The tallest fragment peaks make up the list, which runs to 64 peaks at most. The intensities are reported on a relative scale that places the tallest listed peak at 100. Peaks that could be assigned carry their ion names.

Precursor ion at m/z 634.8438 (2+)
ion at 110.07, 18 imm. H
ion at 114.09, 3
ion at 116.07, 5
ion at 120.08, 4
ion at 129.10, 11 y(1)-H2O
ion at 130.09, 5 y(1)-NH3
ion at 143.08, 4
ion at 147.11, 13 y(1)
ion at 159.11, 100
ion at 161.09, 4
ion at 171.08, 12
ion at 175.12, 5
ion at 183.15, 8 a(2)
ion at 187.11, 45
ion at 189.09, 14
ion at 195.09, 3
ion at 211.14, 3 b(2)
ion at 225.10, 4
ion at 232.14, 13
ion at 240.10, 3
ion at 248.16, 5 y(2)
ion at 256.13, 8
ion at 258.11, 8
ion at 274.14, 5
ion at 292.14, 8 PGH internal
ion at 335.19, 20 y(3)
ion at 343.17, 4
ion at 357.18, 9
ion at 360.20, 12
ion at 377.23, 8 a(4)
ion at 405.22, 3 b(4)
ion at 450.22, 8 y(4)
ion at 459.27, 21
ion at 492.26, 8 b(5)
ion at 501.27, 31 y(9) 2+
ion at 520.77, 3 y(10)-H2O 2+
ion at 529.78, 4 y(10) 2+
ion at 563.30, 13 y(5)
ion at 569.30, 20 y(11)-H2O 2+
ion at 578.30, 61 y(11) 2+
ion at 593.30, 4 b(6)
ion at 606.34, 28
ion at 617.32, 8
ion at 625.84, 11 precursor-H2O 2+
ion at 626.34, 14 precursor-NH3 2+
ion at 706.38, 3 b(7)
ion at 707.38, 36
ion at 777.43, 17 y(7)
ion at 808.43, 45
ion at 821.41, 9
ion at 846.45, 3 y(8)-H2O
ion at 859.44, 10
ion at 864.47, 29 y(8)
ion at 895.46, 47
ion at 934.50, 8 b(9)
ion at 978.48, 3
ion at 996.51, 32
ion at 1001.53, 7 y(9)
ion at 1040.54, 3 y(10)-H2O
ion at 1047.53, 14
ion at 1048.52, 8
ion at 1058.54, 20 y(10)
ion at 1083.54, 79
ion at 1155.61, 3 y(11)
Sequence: LPGHSTILN[+0.9840]STK
Posterior probability: 99%
Mods: deamidation on N9; Mass error: -3.3 ppm; Share of listed intensity explained: 38%; Bonds covered: 11 of 11; Neutral mass: 1267.673 Da; Order not shown by the fragments: none

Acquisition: Taxon: Homo sapiens. Proteins were cut into peptides with trypsin. The experiment used HCD for fragmentation.